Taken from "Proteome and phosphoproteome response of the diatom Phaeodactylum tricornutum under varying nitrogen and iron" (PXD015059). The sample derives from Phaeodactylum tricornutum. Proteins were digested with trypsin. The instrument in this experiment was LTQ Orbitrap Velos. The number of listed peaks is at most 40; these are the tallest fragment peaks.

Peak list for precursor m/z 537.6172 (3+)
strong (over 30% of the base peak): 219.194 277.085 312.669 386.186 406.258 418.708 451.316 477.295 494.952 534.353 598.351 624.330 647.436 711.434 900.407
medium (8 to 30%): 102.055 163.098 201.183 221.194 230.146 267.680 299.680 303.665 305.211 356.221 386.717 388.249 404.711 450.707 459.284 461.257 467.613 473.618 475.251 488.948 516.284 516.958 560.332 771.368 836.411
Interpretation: [iTRAQ8plex]-TSMM[Oxidation]ELM[Oxidation]K[iTRAQ8plex]
Estimated confidence: firm, 99%
Other contenders: none
Formula: C53[13C]14H119N15[15N]2O21S3
Calculated mass: 1609.8339 Da
Error: -2.6 ppm
Matched intensity: 51%
Protein: Cytosol aminopeptidase domain-containing protein (PHATRDRAFT_44868, B7FVX8)
Residues: 343-350
Measured neutral mass: 1609.830 Da
Order not shown by the fragments: S2-M3
Fragment ions: 451.316 -> y1 | 598.351 -> y2 | 299.680 -> y2²⁺ | 711.434 -> y3 | 356.221 -> y3²⁺ | 406.258 -> b1 | 624.330 -> b3 | 771.368 -> b4 | 900.407 -> b5 | 534.353 -> y2-CH4SO | 267.680 -> y2-CH4SO²⁺ | 647.436 -> y3-CH4SO | 836.411 -> b5-CH4SO | 516.284 -> prec-CH4SO³⁺ | 102.055 -> imm(E) | 305.211 -> intact tag